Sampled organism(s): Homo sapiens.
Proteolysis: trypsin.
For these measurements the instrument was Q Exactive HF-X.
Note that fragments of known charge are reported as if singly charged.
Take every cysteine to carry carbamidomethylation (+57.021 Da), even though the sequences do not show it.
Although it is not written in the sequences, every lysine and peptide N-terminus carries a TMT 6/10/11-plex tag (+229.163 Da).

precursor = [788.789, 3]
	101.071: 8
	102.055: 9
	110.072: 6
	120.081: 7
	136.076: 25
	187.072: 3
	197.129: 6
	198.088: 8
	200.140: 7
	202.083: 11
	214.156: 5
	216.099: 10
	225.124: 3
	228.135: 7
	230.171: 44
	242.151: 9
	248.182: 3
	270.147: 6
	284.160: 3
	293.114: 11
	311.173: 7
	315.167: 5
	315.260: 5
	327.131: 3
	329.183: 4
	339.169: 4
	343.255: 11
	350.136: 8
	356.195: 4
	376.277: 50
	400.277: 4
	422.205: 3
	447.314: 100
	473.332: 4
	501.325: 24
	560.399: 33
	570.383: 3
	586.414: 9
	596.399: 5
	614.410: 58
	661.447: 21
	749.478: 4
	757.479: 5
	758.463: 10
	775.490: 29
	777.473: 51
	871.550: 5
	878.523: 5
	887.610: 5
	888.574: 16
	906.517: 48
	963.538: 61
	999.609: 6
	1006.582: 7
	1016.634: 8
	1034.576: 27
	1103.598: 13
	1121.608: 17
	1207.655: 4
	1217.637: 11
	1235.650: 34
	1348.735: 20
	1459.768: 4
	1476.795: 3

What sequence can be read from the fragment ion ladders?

The 3+ precursor ion, m/z 788.789, has neutral mass 2363.345 Da.

The y-ion series, read from the C-terminus, with a start of 19.018 (water plus a proton):
y1 376.277: +357.259 = K(+229.16)
y2 447.314: +71.037 = A
y3 560.399: +113.085 = L/I
y4 661.447: +101.048 = T
y5 775.490: +114.043 = N
y6 888.574: +113.084 = L/I
y7 1016.634: +128.060 = Q
Intact peptide (MH+) less the final y ion: 1347.72 = residues not identified by this step

In the b series, reading runs from the N-terminus and begins at a proton (1.007):
b1 343.255: +342.248 = L/I with the terminal +229.16
b2 400.277: +57.022 = G
b3 501.325: +101.048 = T
b4 614.410: +113.085 = L/I
b5 777.473: +163.063 = Y
b6 906.517: +129.044 = E
b7 963.538: +57.021 = G
b8 1034.576: +71.038 = A
b9 1121.608: +87.032 = S
b10 1235.650: +114.042 = N
b11 1348.735: +113.085 = L/I
b12 1476.795: +128.060 = Q

Assigned peptide IGTIYEGASNIQLNTIAK, theoretical mass 2363.347 Da. The masses do not tell L from I, so that choice is not read from the ladders.

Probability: 0.99
Assignments:
ion	m/z
imm. Q	101.071
imm. E	102.055
imm. Y	136.076
internal EG	187.072
internal NT-H2O	198.088
internal NI-CO	200.140
internal SN	202.083
internal IQ-CO	214.156
internal NT	216.099
internal NI	228.135
tag ion	230.171
internal IQ	242.151
internal YE	293.114
internal LNT-H2O	311.173
internal SNI	315.167
a1+	315.260
internal LNT	329.183
b1+	343.255
internal YEG	350.136
internal NIQ	356.195
y1+	376.277
b2+	400.277
y2+	447.314
a3+	473.332
b3+	501.325
y3+	560.399
a4+	586.414
b4-H2O+	596.399
b4+	614.410
y4+	661.447
a5+	749.478
y5-H2O+	757.479
y5-NH3+	758.463
y5+	775.490
b5+	777.473
y6-NH3+	871.550
a6+	878.523
y6+	888.574
b6+	906.517
b7+	963.538
y7-NH3+	999.609
a8+	1006.582
y7+	1016.634
b8+	1034.576
b9-H2O+	1103.598
b9+	1121.608
a10+	1207.655
b10-H2O+	1217.637
b10+	1235.650
b11+	1348.735
b12-NH3+	1459.768
b12+	1476.795